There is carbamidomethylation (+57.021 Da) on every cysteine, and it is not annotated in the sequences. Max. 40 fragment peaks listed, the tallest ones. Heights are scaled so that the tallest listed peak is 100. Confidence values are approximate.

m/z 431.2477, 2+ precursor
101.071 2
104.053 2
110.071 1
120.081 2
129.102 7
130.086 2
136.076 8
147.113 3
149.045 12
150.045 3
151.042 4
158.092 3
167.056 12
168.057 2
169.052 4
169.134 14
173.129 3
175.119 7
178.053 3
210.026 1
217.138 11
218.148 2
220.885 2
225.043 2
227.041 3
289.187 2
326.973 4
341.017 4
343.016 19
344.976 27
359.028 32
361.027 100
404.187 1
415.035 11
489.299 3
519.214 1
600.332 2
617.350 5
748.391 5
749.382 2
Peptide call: IMQSIAAK
How sure: 0.90
Precursor error: +2.2 ppm; Bonds covered: 6 of 7; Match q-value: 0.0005; Order taken from the database: S4-I5
Fragment ions:
m/z 147.11: y1+ +K
m/z 218.15: y2+ +A
m/z 289.19: y3+ +A
m/z 489.30: y5+ +SI
m/z 617.35: y6+ +Q
m/z 748.39: y7+ +M
m/z 129.10: y1-H2O+
m/z 130.09: y1-NH3+
m/z 600.33: y6-NH3+
m/z 217.14: a2+
m/z 101.07: immonium Q
m/z 104.05: immonium M

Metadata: Protease used: trypsin. Instrument of acquisition: Orbitrap Fusion. Where isotope peaks gave a fragment's charge, it was converted to its singly charged m/z.